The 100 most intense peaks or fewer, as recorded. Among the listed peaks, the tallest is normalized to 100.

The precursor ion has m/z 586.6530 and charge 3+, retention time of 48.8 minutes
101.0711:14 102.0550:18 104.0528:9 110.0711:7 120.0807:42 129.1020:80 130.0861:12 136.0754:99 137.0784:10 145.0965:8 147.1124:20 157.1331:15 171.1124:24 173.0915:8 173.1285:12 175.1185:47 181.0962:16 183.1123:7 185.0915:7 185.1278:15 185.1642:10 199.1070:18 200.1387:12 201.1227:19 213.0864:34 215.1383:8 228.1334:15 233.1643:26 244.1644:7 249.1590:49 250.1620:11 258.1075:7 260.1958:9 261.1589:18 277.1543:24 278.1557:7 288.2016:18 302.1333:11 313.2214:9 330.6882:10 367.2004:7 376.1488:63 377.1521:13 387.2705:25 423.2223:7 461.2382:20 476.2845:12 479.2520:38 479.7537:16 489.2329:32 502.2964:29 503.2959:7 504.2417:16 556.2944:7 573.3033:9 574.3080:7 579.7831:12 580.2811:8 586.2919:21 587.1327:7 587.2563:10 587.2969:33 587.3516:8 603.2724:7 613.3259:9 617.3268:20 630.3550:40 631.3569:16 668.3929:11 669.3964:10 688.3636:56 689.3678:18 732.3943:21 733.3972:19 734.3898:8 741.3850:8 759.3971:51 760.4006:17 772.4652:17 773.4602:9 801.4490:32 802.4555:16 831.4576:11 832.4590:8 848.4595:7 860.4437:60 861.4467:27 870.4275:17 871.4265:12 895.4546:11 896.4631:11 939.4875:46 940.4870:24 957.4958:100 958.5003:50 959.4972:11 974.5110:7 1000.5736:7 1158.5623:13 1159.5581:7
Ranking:
#1 LAKPDYLPTEQDVLR | 99%
Elemental formula: C79H128N20O25 | Calculated mass: 1756.9359 Da | Mass error: +0.7 ppm | Measured neutral mass: 1756.937 Da | Residues whose order the peaks leave open: L1-A2, P4-D5
Fragment ions:
imm(Q)	101.0711
imm(E)	102.0550
imm(Y)	136.0754
imm(Y) iso1	137.0784
a2	157.1331
int PT-CO	171.1124
y1	175.1185
int PT-H2O	181.0962
int PD-CO	185.0915
b2	185.1278
int PT	199.1070
int AK	200.1387
int PD	213.0864
int YL-CO	249.1590
int YL-CO iso1	250.1620
int EQ	258.1075
int YL	277.1543
int YL iso1	278.1557
y2	288.2016
b3	313.2214
int PDY	376.1488
int PDY iso1	377.1521
y3	387.2705
y8 2+	479.2520
y8 2+ iso1	479.7537
int PDYL	489.2329
y4	502.2964
y4 iso1	503.2959
int KPDY	504.2417
y5-NH3	613.3259
y10 2+	617.3268
y5	630.3550
y5 iso1	631.3569
b6	688.3636
b6 iso1	689.3678
y6-H2O	741.3850
y6	759.3971
y6 iso1	760.4006
b7	801.4490
b7 iso1	802.4555
y7	860.4437
y7 iso1	861.4467
y8-H2O	939.4875
y8-H2O iso1	940.4870
y8	957.4958
y8 iso1	958.5003
y8 iso2	959.4972

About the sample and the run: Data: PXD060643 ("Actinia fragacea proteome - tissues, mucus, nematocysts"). Biological source: Actinia fragacea. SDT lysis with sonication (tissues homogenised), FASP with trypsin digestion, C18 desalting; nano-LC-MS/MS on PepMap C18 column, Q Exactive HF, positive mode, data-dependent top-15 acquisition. The sample was digested using trypsin. The mass spectrometer used for acquisition was Q Exactive HF.